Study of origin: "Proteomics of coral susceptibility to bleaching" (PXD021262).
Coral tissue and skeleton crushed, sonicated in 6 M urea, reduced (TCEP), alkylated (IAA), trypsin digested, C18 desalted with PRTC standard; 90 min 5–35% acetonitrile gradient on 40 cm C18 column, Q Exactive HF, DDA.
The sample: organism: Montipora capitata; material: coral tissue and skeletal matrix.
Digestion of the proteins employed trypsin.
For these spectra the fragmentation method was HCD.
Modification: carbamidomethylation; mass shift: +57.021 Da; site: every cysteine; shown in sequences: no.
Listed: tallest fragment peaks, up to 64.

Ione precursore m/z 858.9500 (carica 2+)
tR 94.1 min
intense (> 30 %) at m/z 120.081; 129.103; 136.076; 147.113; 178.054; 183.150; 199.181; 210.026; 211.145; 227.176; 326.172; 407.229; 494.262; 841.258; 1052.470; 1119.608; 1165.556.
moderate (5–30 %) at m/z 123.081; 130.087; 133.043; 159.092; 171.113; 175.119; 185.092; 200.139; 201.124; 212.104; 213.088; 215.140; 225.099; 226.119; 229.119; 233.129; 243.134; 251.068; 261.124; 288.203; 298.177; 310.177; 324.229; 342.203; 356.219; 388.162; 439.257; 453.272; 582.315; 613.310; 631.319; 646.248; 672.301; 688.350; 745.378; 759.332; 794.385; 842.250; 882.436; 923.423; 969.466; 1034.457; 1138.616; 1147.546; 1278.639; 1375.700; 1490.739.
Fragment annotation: nothing assigned
Rank 1: no reliable match